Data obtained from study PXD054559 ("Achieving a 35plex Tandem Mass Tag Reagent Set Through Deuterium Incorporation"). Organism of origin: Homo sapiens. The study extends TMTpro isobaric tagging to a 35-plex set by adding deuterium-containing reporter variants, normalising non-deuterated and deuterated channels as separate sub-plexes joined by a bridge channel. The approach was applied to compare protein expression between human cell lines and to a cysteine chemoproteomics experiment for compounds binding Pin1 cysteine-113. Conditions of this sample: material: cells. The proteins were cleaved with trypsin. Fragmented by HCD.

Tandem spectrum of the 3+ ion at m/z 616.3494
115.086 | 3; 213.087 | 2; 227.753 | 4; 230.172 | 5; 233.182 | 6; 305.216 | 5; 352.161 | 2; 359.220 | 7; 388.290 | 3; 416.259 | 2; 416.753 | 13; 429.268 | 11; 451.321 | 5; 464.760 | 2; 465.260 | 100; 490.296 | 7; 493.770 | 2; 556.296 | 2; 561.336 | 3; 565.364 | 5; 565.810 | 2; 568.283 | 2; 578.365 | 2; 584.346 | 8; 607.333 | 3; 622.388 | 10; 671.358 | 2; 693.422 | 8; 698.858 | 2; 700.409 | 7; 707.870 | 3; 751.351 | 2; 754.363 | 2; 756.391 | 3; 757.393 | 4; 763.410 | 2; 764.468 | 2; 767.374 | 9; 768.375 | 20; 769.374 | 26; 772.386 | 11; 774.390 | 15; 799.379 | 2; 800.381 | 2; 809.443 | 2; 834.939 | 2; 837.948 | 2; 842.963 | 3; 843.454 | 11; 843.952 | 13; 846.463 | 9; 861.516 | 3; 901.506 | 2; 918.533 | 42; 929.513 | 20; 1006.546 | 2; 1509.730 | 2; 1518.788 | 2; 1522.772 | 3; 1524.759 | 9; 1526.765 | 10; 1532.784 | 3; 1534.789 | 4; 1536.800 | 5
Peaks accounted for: 451.321 is y1 | 565.364 is y2 | 622.388 is y3 | 693.422 is y4 | 764.468 is y5 | 861.516 is y6 | 918.533 is y7 | 565.810 is y9++ | 490.296 is b3 | 561.336 is b4 | 359.220 is b5++ | 929.513 is b7 | 465.260 is b7++ | 493.770 is b8++ | 698.858 is b13++ | 901.506 is y7-NH3 | 700.409 is b5-NH3 | 213.087 is PN(deam) internal | 305.216 is cleaved tag
Best match: (tmtpro)-GGAARPN(deam)GPAAGNK(tmtpro)
Match probability: 99%
Calculated monoisotopic mass: 1846.0306 Da; Share of listed intensity explained: 48%; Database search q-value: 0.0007; Protein match: Ras-related protein Rab-5C (RAB5C, P51148); Taxon: Homo sapiens; Precursor neutral mass: 1846.026 Da; Residues whose order the peaks leave open: G1-A3, P6-N7